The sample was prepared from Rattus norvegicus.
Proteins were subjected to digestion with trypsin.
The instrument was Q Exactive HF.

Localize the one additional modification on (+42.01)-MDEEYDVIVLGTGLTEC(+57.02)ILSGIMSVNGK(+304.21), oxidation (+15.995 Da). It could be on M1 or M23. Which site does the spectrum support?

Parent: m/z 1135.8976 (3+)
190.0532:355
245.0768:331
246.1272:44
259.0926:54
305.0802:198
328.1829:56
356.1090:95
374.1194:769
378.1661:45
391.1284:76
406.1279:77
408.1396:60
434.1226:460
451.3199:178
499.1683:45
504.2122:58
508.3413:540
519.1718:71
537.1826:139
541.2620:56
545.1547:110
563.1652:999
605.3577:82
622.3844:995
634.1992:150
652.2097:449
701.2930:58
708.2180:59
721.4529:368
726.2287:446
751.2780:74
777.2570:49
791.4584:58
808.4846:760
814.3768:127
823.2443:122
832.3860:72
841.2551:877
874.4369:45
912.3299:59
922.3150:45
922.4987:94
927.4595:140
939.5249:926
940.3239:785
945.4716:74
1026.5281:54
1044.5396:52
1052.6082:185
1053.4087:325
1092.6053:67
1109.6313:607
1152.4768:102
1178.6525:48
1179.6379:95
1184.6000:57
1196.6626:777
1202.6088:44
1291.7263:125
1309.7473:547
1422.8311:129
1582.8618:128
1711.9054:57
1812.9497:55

b4 at 563.1652, b6 at 841.2551 and y6 at 939.5249 will fit M1 but will not fit M23. M1 carries the modification: (+42.01)-M(+15.99)DEEYDVIVLGTGLTEC(+57.02)ILSGIMSVNGK(+304.21).

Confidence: 99%
Peak labels:
ion	m/z
b1	190.05
internal-DE	245.08
internal-EE	259.09
b2	305.08
internal-DEE-18	356.11
internal-DEE	374.12
internal-YDV	378.17
internal-TEC(+57.02)	391.13
a3	406.13
internal-EYD	408.14
b3	434.12
y1	451.32
b4-64	499.17
internal-LTEC(+57.02)	504.21
y2	508.34
internal-DEEY	537.18
b4-18	545.15
b4	563.17
y3-17	605.36
y3	622.38
b5-18	708.22
y4	721.45
b5	726.23
b6-64	777.26
y5-17	791.46
y5	808.48
b6-18	823.24
b6	841.26
a7	912.33
b7-18	922.32
y6-17	922.50
y6	939.52
b7	940.32
y7	1052.61
b8	1053.41
y8-17	1092.61
y8	1109.63
b9	1152.48
y9-18	1178.65
y9-17	1179.64
y9	1196.66
y10-18	1291.73
y10	1309.75
y11	1422.83
y12	1582.86
y13	1711.91
y14	1812.95